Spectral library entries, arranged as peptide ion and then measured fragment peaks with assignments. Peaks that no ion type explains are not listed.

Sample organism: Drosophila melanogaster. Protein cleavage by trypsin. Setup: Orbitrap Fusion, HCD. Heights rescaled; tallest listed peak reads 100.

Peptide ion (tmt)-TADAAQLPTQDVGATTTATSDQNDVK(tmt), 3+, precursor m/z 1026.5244
171.112 3 int. PT-28
173.092 2 int. AT
199.107 4 int. PT
212.102 2 int. TQ-18
230.113 3 int. TQ
230.170 13 tag ion
244.092 4 int. QD
309.155 5 int. PTQ-18
327.165 8 int. PTQ
331.217 3 b1
343.160 2 int. QDV
345.139 4 int. TQD
376.275 33 y1
402.254 3 b2
442.192 37 int. PTQD
475.343 29 y2
517.280 24 b3
541.260 5 int. PTQDV
588.317 21 b4
590.369 10 y3
598.281 5 int. PTQDVG
631.360 4 a5
659.354 32 b5
704.412 11 y4
759.418 13 a6
787.413 96 b6
815.444 8 y5-17
832.471 15 y5
872.502 10 a7
882.486 2 b7-18
883.470 2 b7-17
900.496 100 b7
947.497 11 y6
1034.528 18 y7
1098.596 4 b9
1118.554 2 y8-17
1135.576 19 y8
1188.599 2 y9-18
1206.613 10 y9
1226.656 2 b10
1307.661 9 y10
1341.680 8 b11
1408.709 5 y11
1440.748 3 b12
1497.774 2 b13
1509.755 4 y12
1637.813 4 y14
P(correct): 99%

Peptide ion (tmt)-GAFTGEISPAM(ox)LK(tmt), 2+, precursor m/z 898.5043
230.170 51 tag ion
259.196 4 a1
287.191 14 b1
316.132 2 int. PAM(ox)
330.233 16 a2
358.228 28 b2
376.275 35 y1
477.302 16 a3
489.359 19 y2
505.297 25 b3
572.396 20 y3-64
578.349 8 a4
606.344 17 b4
636.396 2 y3
643.433 4 y4-64
663.366 13 b5
740.486 49 y5-64
764.414 24 a6
792.409 67 b6
804.485 8 y5
827.519 30 y6-64
866.506 100 precursor-64^2
877.497 12 a7
891.512 4 y6
905.492 34 b7
940.602 11 y7-64
964.530 8 a8
974.514 8 b8-18
992.524 38 b8
1069.644 3 y8-64
1126.666 10 y9-64
1132.619 4 a10
1160.614 11 b10
1227.714 7 y10-64
1243.651 7 b11-64
1356.735 3 b12-64
1374.784 4 y11-64
P(correct): 99%

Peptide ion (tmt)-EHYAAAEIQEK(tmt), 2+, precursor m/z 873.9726
230.170 100 tag ion
272.123 3 int. AAE
273.134 11 int. HY-28
301.129 13 int. HY
331.217 31 a1
343.160 4 int. AAAE
359.212 77 b1
372.166 4 int. HYA
376.275 43 y1
401.207 4 b5^2
443.203 5 int. HYAA
468.276 33 a2
487.306 4 y2-18
496.271 80 b2
501.247 3 b7^2
505.317 31 y2
615.368 3 y3-18
616.348 10 y3-17
631.339 28 a3
633.375 38 y3
659.334 56 b3
694.870 3 y10^2
702.376 9 a4
730.371 56 b4
746.459 33 y4
773.414 8 a5
801.408 42 b5
857.491 4 y5-18
864.969 4 precursor-18^2
946.539 28 y6
973.492 7 a7
1001.487 47 b7
1017.576 28 y7
1086.576 4 a8
1088.613 37 y8
1114.570 14 b8
1242.629 8 b9
1251.675 20 y9
1371.669 6 b10
1388.736 10 y10
P(correct): 99%

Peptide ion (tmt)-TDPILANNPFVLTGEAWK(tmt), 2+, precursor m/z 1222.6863
230.169 52 tag ion
245.128 3 int. PF
303.222 5 a1
331.217 9 b1
376.274 23 y1
446.243 100 b2
543.296 5 b3
562.354 19 y2
628.385 16 a4
633.389 20 y3
656.381 22 b4
741.469 4 a5
762.433 3 y4
769.465 21 b5
819.454 21 y5
840.500 9 b6
920.501 19 y6
926.547 3 a7
954.546 10 b7
1033.584 15 y7
1068.586 19 b8
1132.650 4 y8
1312.706 3 b10
1313.713 5 b10+i
1376.774 13 y10
1377.778 18 y10+i
P(correct): 99%